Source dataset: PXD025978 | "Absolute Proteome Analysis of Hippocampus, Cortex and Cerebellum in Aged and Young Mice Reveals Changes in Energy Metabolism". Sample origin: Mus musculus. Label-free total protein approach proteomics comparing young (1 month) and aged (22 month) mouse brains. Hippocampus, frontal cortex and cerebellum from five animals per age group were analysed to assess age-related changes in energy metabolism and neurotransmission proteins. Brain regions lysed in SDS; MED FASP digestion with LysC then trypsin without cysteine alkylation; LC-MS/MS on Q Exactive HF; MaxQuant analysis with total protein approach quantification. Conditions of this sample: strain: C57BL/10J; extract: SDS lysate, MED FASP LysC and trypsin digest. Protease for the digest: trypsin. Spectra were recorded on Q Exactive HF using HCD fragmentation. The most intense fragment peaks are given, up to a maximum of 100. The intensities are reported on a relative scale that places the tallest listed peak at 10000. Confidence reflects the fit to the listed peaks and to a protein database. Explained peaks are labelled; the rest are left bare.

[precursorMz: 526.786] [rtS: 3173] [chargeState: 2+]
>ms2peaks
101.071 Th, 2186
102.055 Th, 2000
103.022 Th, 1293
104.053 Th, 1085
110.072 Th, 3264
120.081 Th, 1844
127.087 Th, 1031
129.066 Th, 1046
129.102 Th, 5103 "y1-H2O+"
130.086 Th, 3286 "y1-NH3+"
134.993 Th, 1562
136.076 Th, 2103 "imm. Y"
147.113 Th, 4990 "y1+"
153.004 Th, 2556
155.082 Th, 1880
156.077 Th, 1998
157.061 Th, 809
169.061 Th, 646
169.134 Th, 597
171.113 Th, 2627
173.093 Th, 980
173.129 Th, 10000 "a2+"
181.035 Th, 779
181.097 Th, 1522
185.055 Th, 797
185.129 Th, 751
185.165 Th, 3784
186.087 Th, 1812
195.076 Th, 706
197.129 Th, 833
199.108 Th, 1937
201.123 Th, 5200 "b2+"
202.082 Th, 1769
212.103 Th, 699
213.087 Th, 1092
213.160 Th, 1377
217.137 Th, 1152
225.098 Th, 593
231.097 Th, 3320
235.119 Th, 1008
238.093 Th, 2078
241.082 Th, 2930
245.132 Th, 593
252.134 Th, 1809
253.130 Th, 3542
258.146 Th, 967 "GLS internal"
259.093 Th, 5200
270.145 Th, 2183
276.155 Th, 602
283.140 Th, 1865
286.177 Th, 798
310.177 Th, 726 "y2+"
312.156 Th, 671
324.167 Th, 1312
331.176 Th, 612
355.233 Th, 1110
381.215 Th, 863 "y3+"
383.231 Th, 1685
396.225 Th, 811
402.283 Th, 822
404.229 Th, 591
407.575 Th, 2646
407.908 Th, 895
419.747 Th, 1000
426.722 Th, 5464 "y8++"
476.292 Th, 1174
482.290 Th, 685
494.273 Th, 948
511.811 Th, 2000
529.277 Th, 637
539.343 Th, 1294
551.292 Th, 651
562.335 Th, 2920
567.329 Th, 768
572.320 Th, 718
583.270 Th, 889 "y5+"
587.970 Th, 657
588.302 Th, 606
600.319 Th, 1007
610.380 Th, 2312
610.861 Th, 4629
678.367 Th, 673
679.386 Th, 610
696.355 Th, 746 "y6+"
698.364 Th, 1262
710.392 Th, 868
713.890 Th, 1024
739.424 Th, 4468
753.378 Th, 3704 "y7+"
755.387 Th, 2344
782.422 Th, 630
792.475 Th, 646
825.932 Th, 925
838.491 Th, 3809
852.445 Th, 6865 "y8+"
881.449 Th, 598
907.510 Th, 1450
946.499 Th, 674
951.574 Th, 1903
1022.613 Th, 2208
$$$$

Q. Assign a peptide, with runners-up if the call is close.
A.
#1 TVVGLSDAYK (very strong, 99%)